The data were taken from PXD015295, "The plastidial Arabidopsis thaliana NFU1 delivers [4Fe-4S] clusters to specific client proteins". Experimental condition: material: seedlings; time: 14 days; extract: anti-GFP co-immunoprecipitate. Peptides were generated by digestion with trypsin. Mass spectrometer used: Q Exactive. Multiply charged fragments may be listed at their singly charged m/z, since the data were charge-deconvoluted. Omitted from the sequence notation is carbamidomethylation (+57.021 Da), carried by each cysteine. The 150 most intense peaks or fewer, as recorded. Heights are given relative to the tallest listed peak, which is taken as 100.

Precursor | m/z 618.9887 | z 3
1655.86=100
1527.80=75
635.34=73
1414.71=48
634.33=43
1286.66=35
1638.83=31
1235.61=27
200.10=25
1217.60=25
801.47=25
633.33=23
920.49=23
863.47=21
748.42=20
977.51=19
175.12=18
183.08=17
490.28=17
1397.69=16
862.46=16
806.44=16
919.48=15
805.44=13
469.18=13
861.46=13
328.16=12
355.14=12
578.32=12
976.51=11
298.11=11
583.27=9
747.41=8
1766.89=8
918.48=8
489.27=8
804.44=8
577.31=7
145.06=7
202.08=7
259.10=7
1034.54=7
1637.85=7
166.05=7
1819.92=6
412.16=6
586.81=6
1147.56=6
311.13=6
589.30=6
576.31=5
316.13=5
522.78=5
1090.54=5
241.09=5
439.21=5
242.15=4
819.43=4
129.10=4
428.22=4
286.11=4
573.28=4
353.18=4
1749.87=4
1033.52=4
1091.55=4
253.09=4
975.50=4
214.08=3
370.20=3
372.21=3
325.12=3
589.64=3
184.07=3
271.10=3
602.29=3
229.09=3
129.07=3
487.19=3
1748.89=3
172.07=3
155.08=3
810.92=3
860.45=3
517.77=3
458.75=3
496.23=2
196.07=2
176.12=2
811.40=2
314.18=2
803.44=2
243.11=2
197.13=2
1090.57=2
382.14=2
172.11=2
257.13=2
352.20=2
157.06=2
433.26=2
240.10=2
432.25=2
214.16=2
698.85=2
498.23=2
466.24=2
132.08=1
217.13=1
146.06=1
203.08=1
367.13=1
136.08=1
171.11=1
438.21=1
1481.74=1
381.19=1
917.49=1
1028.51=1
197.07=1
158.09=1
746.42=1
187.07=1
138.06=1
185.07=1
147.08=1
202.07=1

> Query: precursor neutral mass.
Evaluating 3 × (m/z − 1.00728) gives 1853.944 Da.

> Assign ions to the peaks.
y1 +R 175.12; y7 801.47; y8++ +D 458.75; y9++ +Q 522.78; y10++ +Q 586.81; y11 +N 1286.66; y12 +Q 1414.71; y13 +L 1527.80; y14 +Q 1655.86; b2 +AQ 200.10; b3 +Q 328.16; b7 811.40; y1-NH3 158.09; y12-NH3 1397.69; y12-H2O++ 698.85; y14-H2O 1637.85; y14-NH3 1638.83; y14-H2O++ 819.43; y15-NH3 1766.89; b2-NH3 183.08; b3-NH3 311.13; a2 172.11; y1 isotope 176.12

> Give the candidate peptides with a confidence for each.
#1 AQQLQNQQDSRGNIVR - 99%

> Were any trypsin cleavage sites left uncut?
It contains 1, located after R11.

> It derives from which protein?
12S seed storage protein CRC (CRC, Q96318), residues 288 to 303; it is shared, with other genes numbering 1.